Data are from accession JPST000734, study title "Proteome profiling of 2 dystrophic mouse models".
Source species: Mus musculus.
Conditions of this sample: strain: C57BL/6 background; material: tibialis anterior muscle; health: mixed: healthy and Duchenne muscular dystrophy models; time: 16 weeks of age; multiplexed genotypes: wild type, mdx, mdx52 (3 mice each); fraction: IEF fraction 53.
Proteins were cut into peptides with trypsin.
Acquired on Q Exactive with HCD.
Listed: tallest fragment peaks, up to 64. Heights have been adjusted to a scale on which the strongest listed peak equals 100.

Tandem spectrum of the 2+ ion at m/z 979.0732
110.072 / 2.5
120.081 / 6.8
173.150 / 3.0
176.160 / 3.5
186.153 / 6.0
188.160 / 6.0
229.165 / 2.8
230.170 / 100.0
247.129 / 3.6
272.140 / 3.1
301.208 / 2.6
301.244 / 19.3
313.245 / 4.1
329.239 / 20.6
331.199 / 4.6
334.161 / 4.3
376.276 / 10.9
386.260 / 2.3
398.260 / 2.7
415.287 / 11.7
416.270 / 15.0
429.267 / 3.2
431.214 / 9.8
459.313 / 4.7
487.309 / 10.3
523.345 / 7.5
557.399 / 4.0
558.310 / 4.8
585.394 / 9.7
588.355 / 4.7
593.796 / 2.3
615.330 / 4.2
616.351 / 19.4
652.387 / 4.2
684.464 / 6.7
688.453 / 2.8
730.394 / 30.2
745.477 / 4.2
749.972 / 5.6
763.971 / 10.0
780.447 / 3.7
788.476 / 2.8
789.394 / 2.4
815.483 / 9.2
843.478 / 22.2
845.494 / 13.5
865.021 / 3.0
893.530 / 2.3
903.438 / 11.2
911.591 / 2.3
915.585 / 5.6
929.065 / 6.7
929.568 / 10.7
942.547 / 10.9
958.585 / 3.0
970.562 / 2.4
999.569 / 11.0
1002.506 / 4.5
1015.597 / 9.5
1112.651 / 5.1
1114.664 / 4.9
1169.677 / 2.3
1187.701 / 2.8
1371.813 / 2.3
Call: [+229.1629]-VSAENIVGIGK[+100.0160]PSK[+229.1629]
Match confidence: 0.90
Modified residues: a TMT 6/10/11-plex tag on the N-terminus, succinylation on K11 and a TMT 6/10/11-plex tag on K14
Theoretical neutral mass: 1956.1297 Da
Bonds covered: 11 of 13
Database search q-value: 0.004
Source protein: Titin (Ttn, A2ASS6)
Stretches of unproven order: K11-S13
Annotated peaks:
110.072 / 2.5 "unassigned"
120.081 / 6.8 "unassigned"
173.150 / 3.0 "unassigned"
176.160 / 3.5 "unassigned"
186.153 / 6.0 "unassigned"
188.160 / 6.0 "unassigned"
229.165 / 2.8 "unassigned"
230.170 / 100.0 "whole tag"
247.129 / 3.6 "unassigned"
272.140 / 3.1 "unassigned"
301.208 / 2.6 "unassigned"
301.244 / 19.3 "a1+"
313.245 / 4.1 "unassigned"
329.239 / 20.6 "b1+"
331.199 / 4.6 "unassigned"
334.161 / 4.3 "unassigned"
376.276 / 10.9 "y1+"
386.260 / 2.3 "unassigned"
398.260 / 2.7 "b2-H2O+"
415.287 / 11.7 "unassigned"
416.270 / 15.0 "b2+"
429.267 / 3.2 "unassigned"
431.214 / 9.8 "unassigned"
459.313 / 4.7 "a3+"
487.309 / 10.3 "b3+"
523.345 / 7.5 "unassigned"
557.399 / 4.0 "unassigned"
558.310 / 4.8 "unassigned"
585.394 / 9.7 "unassigned"
588.355 / 4.7 "a4+"
593.796 / 2.3 "unassigned"
615.330 / 4.2 "unassigned"
616.351 / 19.4 "b4+"
652.387 / 4.2 "unassigned"
684.464 / 6.7 "unassigned"
688.453 / 2.8 "unassigned"
730.394 / 30.2 "b5+"
745.477 / 4.2 "unassigned"
749.972 / 5.6 "unassigned"
763.971 / 10.0 "unassigned"
780.447 / 3.7 "unassigned"
788.476 / 2.8 "y4+"
789.394 / 2.4 "unassigned"
815.483 / 9.2 "a6+"
843.478 / 22.2 "b6+"
845.494 / 13.5 "y5+"
865.021 / 3.0 "unassigned"
893.530 / 2.3 "unassigned"
903.438 / 11.2 "unassigned"
911.591 / 2.3 "unassigned"
915.585 / 5.6 "unassigned"
929.065 / 6.7 "unassigned"
929.568 / 10.7 "unassigned"
942.547 / 10.9 "b7+"
958.585 / 3.0 "y6+"
970.562 / 2.4 "p-NH3++"
999.569 / 11.0 "b8+"
1002.506 / 4.5 "unassigned"
1015.597 / 9.5 "y7+"
1112.651 / 5.1 "b9+"
1114.664 / 4.9 "y8+"
1169.677 / 2.3 "b10+"
1187.701 / 2.8 "unassigned"
1371.813 / 2.3 "unassigned"